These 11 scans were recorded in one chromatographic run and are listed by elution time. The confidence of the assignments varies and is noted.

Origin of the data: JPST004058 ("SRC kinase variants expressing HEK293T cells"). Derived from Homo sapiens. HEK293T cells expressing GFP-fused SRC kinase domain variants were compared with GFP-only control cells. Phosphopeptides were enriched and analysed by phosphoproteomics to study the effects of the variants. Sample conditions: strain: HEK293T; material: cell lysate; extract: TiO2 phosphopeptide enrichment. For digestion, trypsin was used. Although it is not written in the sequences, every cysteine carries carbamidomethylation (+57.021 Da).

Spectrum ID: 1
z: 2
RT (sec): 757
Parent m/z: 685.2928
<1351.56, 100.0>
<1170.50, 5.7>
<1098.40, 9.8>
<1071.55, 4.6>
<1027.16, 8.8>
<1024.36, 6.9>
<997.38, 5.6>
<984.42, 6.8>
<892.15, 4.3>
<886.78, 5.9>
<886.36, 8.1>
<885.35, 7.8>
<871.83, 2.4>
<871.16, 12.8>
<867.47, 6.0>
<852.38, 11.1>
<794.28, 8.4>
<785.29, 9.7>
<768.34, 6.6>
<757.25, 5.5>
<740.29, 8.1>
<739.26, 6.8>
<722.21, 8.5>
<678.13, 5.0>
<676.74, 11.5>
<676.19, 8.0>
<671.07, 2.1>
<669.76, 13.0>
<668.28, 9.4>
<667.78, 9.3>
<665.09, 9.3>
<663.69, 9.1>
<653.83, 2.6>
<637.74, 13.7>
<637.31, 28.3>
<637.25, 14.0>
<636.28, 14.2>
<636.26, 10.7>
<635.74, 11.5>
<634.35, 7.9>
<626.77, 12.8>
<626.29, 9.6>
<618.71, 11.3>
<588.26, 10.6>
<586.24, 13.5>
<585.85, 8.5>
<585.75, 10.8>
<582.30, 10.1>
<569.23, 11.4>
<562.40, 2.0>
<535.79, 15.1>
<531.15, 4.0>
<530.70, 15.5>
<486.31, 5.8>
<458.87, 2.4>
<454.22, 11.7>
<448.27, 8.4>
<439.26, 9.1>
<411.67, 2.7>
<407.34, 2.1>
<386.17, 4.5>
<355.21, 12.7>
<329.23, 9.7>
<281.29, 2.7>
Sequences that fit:
* QAGEVTY(ph)ADAHK (prob. 85%)
Monoisotopic mass: 1368.5711 Da; Backbone bonds with an ion: 4 of 11
Labelled peaks: y3 (355.21), b4 (386.17), y10^2+ (585.75), y7 (885.35), y7 isotope (886.36), y8 (984.42), b9-H2O (997.38), y10 (1170.50)

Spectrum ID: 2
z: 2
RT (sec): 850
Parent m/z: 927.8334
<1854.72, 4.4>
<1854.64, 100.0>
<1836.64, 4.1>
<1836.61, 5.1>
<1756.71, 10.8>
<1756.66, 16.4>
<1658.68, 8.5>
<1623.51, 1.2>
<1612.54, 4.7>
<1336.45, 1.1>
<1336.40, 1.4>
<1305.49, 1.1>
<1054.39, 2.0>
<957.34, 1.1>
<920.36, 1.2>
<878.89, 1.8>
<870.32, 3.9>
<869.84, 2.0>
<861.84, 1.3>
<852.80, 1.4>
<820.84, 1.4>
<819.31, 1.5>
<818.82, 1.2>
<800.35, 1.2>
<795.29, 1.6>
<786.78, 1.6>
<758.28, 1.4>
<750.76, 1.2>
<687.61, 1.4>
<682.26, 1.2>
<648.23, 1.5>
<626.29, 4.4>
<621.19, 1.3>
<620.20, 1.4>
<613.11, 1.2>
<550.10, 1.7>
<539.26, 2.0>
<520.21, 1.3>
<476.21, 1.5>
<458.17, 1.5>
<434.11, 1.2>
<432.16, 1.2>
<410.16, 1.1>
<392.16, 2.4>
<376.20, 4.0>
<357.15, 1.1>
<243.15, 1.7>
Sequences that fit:
* NQGGY(ph)GGSS(ph)SSSSYGSGR (prob. 30%)
* NQGGY(ph)GGSSS(ph)SSSYGSGR (prob. 25%)
* NQGGYGGS(ph)S(ph)SSSSYGSGR (prob. 15%)
* NQGGYGGS(ph)SS(ph)SSSYGSGR (prob. 15%)
Positional isomers that this scan does not fully resolve.
Labelled peaks, taking the likeliest candidate: b4 (357.15), y4 (376.20), y5 (539.26), y6 (626.29), y8 (800.35), y10 (1054.39), y16 (1612.54), b16 (1623.51), precursor (1854.64)

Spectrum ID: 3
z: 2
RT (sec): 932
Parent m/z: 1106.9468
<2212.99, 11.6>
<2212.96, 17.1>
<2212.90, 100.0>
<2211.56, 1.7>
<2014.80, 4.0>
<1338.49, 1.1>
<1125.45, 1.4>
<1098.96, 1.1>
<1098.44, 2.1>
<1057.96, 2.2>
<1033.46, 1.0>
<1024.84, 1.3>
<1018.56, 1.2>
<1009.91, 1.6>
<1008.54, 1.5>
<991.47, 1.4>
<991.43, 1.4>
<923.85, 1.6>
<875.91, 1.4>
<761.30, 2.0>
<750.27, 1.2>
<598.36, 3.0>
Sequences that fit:
* TPS(ph)PKEEDEEPES(ph)PPEKK (prob. 50%)
* T(ph)PSPKEEDEEPES(ph)PPEKK (prob. 5%)
Positional isomers that this scan does not fully resolve.
Labelled peaks, taking the likeliest candidate: y5 (598.36), precursor-H3PO4^2+ (1057.96), precursor-NH3^2+ (1098.44), y16 (2014.80), precursor (2212.90)

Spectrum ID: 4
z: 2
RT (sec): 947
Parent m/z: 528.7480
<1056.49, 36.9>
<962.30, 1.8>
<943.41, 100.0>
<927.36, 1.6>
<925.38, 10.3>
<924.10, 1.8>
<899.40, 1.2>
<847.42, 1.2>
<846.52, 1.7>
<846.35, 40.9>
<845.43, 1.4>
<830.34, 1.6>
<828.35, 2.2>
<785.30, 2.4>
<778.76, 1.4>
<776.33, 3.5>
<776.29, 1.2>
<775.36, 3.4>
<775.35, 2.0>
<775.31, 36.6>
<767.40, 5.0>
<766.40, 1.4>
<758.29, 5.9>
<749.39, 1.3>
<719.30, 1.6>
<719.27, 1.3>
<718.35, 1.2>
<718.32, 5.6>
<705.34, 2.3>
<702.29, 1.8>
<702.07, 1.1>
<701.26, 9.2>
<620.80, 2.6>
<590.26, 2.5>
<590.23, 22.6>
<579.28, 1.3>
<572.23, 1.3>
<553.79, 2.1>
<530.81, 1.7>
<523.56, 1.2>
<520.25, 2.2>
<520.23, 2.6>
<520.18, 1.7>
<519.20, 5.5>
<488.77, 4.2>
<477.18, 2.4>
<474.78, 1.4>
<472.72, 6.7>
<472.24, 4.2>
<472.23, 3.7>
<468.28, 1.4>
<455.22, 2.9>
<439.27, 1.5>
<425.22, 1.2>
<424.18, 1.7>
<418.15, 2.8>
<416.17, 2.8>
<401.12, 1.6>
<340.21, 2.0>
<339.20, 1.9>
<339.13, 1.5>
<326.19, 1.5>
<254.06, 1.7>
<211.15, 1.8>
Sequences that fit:
* LPAGQATY(ph)R (prob. 99%)
Monoisotopic mass: 1055.4801 Da; Backbone bonds with an ion: 7 of 8; Species: Homo sapiens
Labelled peaks: b4 (339.20), y2 (418.15), int. PAGQA (425.22), y3 (519.20), precursor-NH3^2+ (520.23), y4 (590.23), y5-NH3 (701.26), y6-NH3 (758.29), y6 (775.31), y7-H2O (828.35), y7 (846.35), y8 (943.41), precursor (1056.49)

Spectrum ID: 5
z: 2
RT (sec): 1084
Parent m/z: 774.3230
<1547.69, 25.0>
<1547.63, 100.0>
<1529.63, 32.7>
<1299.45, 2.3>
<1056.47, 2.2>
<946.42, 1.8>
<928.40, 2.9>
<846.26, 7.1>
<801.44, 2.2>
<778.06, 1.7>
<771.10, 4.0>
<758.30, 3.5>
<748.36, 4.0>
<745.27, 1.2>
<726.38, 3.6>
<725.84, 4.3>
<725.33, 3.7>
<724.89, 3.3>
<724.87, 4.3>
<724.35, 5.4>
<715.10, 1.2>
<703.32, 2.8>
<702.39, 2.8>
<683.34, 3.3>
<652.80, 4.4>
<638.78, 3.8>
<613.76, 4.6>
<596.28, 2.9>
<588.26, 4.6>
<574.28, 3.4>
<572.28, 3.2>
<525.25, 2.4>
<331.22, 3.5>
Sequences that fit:
* EDQTEY(ph)LEERR (prob. 90%)
Monoisotopic mass: 1546.6301 Da; Backbone bonds with an ion: 3 of 10
Labelled peaks: y2 (331.22), y4-NH3 (572.28), y8^2+ (588.26), y5 (702.39), precursor-H3PO4^2+ (725.33), precursor-H3PO4^2+ isotope (725.84), b6 (846.26), y6-NH3 (928.40), y7-H2O (1056.47), precursor (1547.63)

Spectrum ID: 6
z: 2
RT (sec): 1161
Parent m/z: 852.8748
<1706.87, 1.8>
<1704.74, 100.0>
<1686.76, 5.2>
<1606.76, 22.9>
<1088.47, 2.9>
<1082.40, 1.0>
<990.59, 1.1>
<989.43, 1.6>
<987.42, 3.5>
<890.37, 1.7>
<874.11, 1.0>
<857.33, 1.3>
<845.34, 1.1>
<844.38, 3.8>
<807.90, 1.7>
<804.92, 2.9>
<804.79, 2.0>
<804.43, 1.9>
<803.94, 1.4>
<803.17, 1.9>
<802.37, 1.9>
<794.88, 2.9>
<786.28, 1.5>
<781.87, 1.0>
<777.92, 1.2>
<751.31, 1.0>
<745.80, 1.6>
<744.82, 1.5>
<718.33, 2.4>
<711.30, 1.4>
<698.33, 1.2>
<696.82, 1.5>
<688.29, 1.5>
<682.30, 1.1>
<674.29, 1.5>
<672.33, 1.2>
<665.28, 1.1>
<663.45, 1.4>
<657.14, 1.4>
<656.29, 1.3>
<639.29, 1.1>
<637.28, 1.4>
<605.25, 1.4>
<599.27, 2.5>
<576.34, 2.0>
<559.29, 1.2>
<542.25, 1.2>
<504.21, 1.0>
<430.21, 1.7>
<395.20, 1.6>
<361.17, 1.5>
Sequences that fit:
* TLDTGETPSETKMS(ph)K (prob. 60%)
* TLDTGETPSET(ph)KMSK (prob. 25%)
Positional isomers that this scan does not fully resolve.
Species: Homo sapiens
Labelled peaks, taking the likeliest candidate: b6-H2O (599.27), y5-H2O (656.29), y5 (674.29), y12^2+ (688.29), y13-H3PO4^2+ (696.82), b7 (718.33), y13^2+ (745.80), precursor-NH3^2+ (844.38), y7 (890.37), y8 (987.42), y9 (1088.47), precursor (1704.74)

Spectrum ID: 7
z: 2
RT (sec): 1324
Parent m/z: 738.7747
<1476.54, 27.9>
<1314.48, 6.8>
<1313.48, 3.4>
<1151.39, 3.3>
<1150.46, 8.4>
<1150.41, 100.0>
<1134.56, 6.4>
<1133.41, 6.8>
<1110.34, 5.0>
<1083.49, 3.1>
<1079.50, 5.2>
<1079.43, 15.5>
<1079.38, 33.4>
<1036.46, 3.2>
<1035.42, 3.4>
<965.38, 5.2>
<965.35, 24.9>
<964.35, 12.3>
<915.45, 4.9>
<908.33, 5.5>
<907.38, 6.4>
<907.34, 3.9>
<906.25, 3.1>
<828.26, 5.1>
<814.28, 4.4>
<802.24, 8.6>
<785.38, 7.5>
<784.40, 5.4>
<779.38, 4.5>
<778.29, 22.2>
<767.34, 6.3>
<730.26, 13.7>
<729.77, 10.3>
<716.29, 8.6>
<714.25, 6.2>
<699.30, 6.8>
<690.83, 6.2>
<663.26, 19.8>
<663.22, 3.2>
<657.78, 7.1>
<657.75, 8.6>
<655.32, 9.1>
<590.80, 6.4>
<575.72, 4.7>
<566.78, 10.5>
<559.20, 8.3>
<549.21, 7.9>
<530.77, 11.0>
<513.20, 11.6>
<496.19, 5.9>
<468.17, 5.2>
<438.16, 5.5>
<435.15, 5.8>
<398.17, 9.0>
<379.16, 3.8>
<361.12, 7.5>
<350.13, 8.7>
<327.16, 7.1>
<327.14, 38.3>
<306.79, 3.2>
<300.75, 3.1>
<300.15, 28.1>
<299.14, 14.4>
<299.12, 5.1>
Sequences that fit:
* YYADGEDAY(ph)AMK (prob. 99%)
Monoisotopic mass: 1475.5316 Da; Backbone bonds with an ion: 7 of 11
Labelled peaks: a2 (299.14), b2 (327.14), b3 (398.17), b4 (513.20), y10^2+ (575.72), y5 (663.26), precursor-H2O^2+ (729.77), precursor-NH3^2+ (730.26), y6 (778.29), y7 (907.34), y8 (964.35), y9 (1079.38), b9-H2O (1110.34), y10-NH3 (1133.41), y10 (1150.41), y11 (1313.48)

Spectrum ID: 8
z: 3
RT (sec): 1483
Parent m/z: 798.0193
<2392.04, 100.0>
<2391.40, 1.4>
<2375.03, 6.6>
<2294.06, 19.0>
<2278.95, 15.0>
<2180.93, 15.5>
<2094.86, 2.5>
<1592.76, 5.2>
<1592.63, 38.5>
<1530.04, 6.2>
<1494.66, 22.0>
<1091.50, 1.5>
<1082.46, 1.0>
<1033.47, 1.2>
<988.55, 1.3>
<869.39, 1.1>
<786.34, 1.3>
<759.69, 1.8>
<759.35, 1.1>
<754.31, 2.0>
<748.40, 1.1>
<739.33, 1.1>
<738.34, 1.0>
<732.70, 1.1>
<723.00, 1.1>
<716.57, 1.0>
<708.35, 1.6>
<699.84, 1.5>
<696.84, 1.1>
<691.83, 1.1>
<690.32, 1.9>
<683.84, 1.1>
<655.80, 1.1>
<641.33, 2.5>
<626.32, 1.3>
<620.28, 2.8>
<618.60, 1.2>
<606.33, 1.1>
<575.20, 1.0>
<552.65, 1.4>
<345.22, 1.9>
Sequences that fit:
* IPSTENSSQEIS(ph)VEERT(ph)PTK (prob. 10%)
* IPSTENS(ph)SQEISVEERT(ph)PTK (prob. 10%)
* IPSTENSS(ph)QEISVEERT(ph)PTK (prob. 5%)
* IPS(ph)TENSSQEISVEERT(ph)PTK (prob. 5%)
Positional isomers that this scan does not fully resolve.
Labelled peaks, taking the likeliest candidate: y3 (345.22), y18-H2O^2+ (1082.46), y17 (2094.86), y19 (2278.95), precursor (2392.04)

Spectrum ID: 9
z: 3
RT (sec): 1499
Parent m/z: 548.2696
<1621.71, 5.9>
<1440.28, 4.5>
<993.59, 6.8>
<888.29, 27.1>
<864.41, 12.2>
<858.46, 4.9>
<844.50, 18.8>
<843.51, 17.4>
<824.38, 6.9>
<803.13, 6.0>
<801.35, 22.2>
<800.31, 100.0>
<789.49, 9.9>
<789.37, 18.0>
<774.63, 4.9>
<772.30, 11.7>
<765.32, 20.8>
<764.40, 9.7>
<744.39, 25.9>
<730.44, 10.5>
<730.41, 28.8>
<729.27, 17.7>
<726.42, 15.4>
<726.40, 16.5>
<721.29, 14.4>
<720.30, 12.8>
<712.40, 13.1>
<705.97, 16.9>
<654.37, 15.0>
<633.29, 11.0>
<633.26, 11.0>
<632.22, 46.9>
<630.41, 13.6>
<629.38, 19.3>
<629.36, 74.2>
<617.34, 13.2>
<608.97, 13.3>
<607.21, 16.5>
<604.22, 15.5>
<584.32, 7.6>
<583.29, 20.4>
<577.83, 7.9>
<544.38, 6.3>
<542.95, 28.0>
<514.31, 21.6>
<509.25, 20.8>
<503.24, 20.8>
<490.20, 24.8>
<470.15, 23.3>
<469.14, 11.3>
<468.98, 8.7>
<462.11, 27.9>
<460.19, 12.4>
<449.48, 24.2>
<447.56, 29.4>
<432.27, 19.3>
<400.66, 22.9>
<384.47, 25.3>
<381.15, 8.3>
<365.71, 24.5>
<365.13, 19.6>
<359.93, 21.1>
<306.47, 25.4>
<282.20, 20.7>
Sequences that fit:
* PY(ph)QYPALTPEQKK (prob. 45%)
* PYQY(ph)PALTPEQKK (prob. 40%)
Positional isomers that this scan does not fully resolve.
Species: Homo sapiens
Labelled peaks, taking the likeliest candidate: y6^2+ (365.71), a4 (604.22), y5 (629.36), b4 (632.22), y6-H2O (712.40), b5 (729.27), y6 (730.41), b6 (800.31), y7 (843.51), y9-H2O (993.59)

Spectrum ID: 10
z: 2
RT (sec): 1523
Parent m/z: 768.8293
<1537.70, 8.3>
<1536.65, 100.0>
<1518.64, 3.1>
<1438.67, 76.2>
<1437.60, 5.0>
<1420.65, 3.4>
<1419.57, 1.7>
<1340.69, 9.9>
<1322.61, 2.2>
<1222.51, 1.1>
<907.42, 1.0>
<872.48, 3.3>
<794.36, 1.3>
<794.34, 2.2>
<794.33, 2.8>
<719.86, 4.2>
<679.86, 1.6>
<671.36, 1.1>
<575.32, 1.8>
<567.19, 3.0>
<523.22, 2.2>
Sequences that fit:
* S(ph)RSSS(ph)PVTELASR (prob. 20%)
* SRSS(ph)S(ph)PVTELASR (prob. 10%)
* SRS(ph)SS(ph)PVTELASR (prob. 10%)
* S(ph)RSS(ph)SPVTELASR (prob. 5%)
Positional isomers that this scan does not fully resolve.
Labelled peaks, taking the likeliest candidate: b5-H3PO4 (567.19), y5 (575.32), y8 (872.48), precursor (1536.65)

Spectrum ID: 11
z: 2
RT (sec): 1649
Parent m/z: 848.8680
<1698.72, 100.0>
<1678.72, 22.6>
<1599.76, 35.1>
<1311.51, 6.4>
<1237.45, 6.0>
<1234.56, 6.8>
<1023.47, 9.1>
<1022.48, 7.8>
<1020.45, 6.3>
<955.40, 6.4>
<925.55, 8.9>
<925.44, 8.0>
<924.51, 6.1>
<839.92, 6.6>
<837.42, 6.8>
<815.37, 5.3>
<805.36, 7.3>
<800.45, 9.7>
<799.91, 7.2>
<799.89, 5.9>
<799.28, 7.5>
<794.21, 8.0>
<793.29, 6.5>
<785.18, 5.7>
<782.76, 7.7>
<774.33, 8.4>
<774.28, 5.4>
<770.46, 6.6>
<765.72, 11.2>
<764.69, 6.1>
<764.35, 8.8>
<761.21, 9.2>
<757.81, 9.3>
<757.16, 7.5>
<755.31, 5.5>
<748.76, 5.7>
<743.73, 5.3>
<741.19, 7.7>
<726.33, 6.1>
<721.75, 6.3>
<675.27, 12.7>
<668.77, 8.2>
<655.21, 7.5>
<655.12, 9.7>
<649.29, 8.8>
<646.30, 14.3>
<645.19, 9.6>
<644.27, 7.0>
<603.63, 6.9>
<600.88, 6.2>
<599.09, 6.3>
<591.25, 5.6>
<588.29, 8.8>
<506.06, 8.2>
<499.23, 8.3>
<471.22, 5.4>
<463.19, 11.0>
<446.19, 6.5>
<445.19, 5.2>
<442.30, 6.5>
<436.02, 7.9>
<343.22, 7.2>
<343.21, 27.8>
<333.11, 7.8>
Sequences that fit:
* SGGGFGPDPGS(ph)GTTVPAR (prob. 30%)
* SGGGFGPDPGSGTT(ph)VPAR (prob. 30%)
* SGGGFGPDPGSGT(ph)TVPAR (prob. 30%)
Positional isomers that this scan does not fully resolve.
Species: Homo sapiens
Labelled peaks, taking the likeliest candidate: y3 (343.21), b6-H2O (445.19), b6 (463.19), y13^2+ (646.30), b8 (675.27), precursor-H3PO4^2+ (799.89), y17^2+ (805.36), y10-H3PO4 (924.51), b12-H3PO4 (955.40), y10 (1022.48), y12 (1234.56), b14-H2O (1237.45)